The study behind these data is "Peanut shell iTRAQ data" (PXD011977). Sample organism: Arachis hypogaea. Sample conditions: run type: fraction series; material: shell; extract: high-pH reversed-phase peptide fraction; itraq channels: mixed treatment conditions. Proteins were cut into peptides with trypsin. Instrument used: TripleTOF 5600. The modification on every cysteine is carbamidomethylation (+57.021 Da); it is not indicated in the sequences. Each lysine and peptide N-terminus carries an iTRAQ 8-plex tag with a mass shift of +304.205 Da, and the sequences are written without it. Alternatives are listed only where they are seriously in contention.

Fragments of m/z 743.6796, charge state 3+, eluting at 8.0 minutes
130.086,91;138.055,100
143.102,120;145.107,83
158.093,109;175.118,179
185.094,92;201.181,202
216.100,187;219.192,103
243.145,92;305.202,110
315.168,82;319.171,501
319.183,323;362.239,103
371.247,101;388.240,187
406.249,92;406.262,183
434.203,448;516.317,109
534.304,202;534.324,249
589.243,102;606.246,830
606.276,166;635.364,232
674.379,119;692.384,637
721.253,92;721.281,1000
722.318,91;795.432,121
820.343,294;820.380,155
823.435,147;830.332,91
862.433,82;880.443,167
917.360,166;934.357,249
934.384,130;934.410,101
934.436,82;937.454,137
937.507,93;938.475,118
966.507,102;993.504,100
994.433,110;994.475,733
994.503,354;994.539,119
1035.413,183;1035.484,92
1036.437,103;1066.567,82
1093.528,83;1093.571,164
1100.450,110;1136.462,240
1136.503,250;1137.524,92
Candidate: TQTGMGGGVTTNVDGDDSGR, 99%
Modified residues: only the fixed ones; Elemental formula: C80[13C]7H145N28[15N]O37S; Calculated mass: 2228.0282 Da; Precursor mass error: -5.0 ppm; Explained intensity: 55%
Peak annotations: {"y1-NH3": 158.093, "y1": 175.118, "y3": 319.171, "b1": 406.262, "y4": 434.203, "b2-H2O": 516.317, "b2": 534.324, "y6": 606.246, "b3": 635.364, "b4-H2O": 674.379, "b4": 692.384, "y7": 721.281, "a5": 795.432, "y8": 820.343, "b5": 823.435, "b6-H2O": 862.433, "b6": 880.443, "y9-NH3": 917.360, "y9": 934.384, "b7": 937.454, "b8": 994.503, "y10": 1035.413, "b9": 1093.571, "y11": 1136.462}